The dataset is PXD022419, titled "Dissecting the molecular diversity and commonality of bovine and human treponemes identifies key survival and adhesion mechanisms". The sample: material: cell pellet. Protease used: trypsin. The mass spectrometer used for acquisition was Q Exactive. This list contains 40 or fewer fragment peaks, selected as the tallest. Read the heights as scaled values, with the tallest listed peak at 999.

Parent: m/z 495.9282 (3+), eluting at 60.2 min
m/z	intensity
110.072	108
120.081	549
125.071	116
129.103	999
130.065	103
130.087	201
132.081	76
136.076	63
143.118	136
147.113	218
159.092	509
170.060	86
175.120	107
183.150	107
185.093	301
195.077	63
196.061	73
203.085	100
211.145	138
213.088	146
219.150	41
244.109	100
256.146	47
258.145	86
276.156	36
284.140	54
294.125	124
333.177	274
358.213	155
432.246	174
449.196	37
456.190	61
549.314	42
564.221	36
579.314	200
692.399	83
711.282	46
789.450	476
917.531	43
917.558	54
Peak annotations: y(1) +R = 175.120, y(3) +C[Carbamidomethyl]N = 449.196, y(4) +D = 564.221, y(5) +F = 711.282, b(5) = 549.314, imm(H) = 110.072, imm(F) = 120.081
Candidates, best first:
* HNALLLIFDC[Carbamidomethyl]NR, probable
Modifications: carbamidomethylation on C10; Molecular formula: C65H104N20O18S; Calculated monoisotopic mass: 1484.7558 Da; Backbone bonds with an ion: 5 of 11; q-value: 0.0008; Neutral mass: 1484.763 Da; Order not shown by the fragments: H1-L5, C10-N11
Looks chimeric with: DPWGIKPLFVGEK, 3+, precursor 495.94. Ions: y(1) = 147.113, b(2) = 213.088, y(2) = 276.156, y(3) = 333.177, y(4) = 432.246, b(4) = 456.190, y(5) = 579.314, y(6) = 692.399, y(7) = 789.450